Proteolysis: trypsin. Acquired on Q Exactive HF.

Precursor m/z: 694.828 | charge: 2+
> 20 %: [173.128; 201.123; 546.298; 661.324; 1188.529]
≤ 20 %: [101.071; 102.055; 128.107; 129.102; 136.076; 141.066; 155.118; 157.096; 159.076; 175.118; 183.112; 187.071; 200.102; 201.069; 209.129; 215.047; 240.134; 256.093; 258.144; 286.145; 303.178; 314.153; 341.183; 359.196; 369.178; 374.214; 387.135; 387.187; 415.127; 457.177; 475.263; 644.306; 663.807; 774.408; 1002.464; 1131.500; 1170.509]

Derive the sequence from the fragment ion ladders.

For the precursor at m/z 694.828 in charge state 2+, the neutral mass is 1387.641 Da.

Starting from water plus a proton (19.018), the y series reads from the C-terminus:
y1 175.118: +156.100 = R
y2 303.178: +128.060 = Q
y3 374.214: +71.036 = A
y4 475.263: +101.049 = T
y5 546.298: +71.035 = A
y6 661.324: +115.026 = D
y7 774.408: +113.084 = L/I
y8 1002.464: +228.056 = C(+125.05)
y9 1131.500: +129.036 = E
y10 1188.529: +57.029 = G
What is left from the last y ion to MH+: 200.12 = a gap that fits L/I + S, or T + V (order open)

The b ladder begins at 1.007 (a proton) and is read from the N-terminus:
b2 201.123: +200.116 = a gap that fits L/I + S, or T + V (order open)
b3 258.144: +57.021 = G
b4 387.187: +129.043 = E

So far the sequence reads [200.116]GEC(+125.05)LDATAQR, with masses in place of the unread parts. Leu and Ile weigh the same, so both are written L.

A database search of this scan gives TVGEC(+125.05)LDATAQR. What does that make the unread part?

The gap of 200.116 is TV, calculated 200.116.
Calculated mass 1387.640 Da; observed 1387.641 Da.

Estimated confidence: 99%
What each peak is: a2 (173.128); y10 (1188.529); y5 (546.298); b2 (201.123); y6 (661.324); y8 (1002.464); y7 (774.408); int. VG-CO (129.102); b3 (258.144); y4 (475.263); int. GEC(+125.05) (415.127); y1 (175.118); Imm-Q (101.071); int. GE (187.071); y3 (374.214); y9 (1131.500); y10-H2O (1170.509); int. GE-CO (159.076); int. VG (157.096); y2 (303.178); b3-H2O (240.134); int. C(+125.05)LD (457.177); b4 (387.187); b4-H2O (369.178); int. AQ (200.102); y11²⁺ (644.306); b2-H2O (183.112); Imm-E (102.055)